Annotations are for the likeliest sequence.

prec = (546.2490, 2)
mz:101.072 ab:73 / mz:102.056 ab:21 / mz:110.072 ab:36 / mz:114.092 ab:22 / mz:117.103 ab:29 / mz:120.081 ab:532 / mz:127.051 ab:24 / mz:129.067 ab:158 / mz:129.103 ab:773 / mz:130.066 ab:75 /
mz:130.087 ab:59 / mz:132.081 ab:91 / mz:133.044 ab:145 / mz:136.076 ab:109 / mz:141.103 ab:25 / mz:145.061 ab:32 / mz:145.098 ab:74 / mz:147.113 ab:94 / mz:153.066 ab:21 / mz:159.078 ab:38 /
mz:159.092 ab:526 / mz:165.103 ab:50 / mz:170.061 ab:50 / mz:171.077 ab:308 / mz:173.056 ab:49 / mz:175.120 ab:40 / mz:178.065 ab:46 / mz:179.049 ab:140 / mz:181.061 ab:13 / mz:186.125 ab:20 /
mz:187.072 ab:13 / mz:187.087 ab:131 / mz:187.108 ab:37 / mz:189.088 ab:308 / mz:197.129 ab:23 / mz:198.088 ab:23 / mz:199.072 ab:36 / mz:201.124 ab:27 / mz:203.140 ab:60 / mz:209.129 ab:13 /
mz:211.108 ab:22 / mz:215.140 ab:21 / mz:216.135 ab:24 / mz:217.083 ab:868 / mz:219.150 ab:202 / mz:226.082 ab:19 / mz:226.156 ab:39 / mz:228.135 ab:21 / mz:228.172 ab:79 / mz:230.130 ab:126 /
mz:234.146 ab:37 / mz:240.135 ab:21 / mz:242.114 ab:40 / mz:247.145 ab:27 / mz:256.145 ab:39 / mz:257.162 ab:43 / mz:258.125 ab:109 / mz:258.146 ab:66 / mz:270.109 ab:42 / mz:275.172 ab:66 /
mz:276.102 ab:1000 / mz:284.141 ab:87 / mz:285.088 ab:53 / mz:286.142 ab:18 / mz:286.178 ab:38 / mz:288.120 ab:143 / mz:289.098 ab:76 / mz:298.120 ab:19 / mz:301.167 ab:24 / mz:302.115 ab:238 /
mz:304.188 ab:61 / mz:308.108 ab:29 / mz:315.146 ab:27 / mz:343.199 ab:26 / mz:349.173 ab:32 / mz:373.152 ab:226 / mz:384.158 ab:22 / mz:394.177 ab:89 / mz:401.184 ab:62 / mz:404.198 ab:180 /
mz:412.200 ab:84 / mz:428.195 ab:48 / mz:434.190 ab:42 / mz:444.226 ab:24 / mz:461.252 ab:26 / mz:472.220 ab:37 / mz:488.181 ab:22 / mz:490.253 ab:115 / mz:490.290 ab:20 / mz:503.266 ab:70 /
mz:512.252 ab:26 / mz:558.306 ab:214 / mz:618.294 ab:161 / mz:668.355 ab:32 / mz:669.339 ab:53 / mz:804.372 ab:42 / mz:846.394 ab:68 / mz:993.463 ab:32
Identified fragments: Imm-C(cam) 133.044; Imm-W 159.092; y1 179.049; a2 189.088; b2-H2O 199.072; b2 217.083; b3-H2O 270.109; y2 276.102; b3 288.120; internal DVK 343.199; internal DAW 373.152; y6-NH3^2 394.177; internal WDV 401.184; y3 404.198; internal AWDV 472.220; internal DAWD 488.181; y4 503.266; y5 618.294; y6 804.372
Possible identities:
1) TDAWDVKPC(cam), 0.99
Mods: carbamidomethylation on C9 | Elemental formula: C47H70N12O16S | Monoisotopic mass: 1090.4753 Da | Bonds covered: 7 of 8 | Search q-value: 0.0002 | Protein's organism: Equus caballus | Precursor neutral mass: 1090.483 Da
Probable co-eluting peptide: VFC(cam)QPWQK, charge 2, m/z 546.77; its peaks: y1 147.113; b2 247.145; y2 275.172; y3 461.252; y4 558.306; y6 846.394; y7 993.463

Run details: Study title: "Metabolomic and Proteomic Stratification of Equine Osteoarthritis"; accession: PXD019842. The sample analysed here came from Equus caballus. Conditions of this sample: material: synovial fluid; extract: ProteoMiner depleted. Protein cleavage by trypsin. The spectra were recorded on Q Exactive.